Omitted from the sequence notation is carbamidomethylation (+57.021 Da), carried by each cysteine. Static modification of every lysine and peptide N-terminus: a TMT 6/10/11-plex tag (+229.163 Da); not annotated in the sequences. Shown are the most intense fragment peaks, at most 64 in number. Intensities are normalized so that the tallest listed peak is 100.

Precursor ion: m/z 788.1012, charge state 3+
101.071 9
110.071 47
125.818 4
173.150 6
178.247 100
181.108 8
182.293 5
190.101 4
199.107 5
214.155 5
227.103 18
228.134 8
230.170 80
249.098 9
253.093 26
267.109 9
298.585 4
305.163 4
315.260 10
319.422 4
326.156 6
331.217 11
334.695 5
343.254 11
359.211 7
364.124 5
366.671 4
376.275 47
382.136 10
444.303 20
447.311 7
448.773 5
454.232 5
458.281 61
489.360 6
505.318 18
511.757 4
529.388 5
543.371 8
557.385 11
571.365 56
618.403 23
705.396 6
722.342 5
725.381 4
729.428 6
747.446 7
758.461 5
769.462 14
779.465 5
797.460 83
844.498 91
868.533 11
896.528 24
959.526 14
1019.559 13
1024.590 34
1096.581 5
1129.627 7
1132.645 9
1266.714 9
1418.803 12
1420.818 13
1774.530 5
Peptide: IDLPEVQIEHDPELEK [99%]
Chemical formula: C100[13C]8H174N22[15N]2O34; Explained intensity: 71%; Source protein: Zinc finger protein 638 (ZNF638, Q14966); Precursor neutral mass: 2361.282 Da; Residues whose order the peaks leave open: P4-E5, I8-E9
Peaks accounted for: 101.071 imm. Q; 110.071 imm. H; 199.107 PE-CO internal; 227.103 PE internal; 228.134 VQ internal; 230.170 tag ion; 249.098 EH-H2O internal; 253.093 HD internal; 267.109 EH internal; 315.260 a1; 343.254 b1; 364.124 EHD-H2O internal; 376.275 y1; 382.136 EHD internal; 454.232 PEVQ internal; 458.281 b2; 505.318 y2; 543.371 a3; 571.365 b3; 618.403 y3; 725.381 y10-NH3++; 729.428 y4-H2O; 747.446 y4; 769.462 a5; 797.460 b5; 844.498 y5; 868.533 a6; 896.528 b6; 959.526 y6; 1024.590 b7; 1096.581 y7; 1266.714 b9

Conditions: Origin (species): Homo sapiens. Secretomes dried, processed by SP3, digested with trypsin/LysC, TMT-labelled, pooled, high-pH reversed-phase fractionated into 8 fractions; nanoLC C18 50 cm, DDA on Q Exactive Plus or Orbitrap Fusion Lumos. Sample conditions: material: secretome (cell culture supernatant). The peptides result from digestion with trypsin.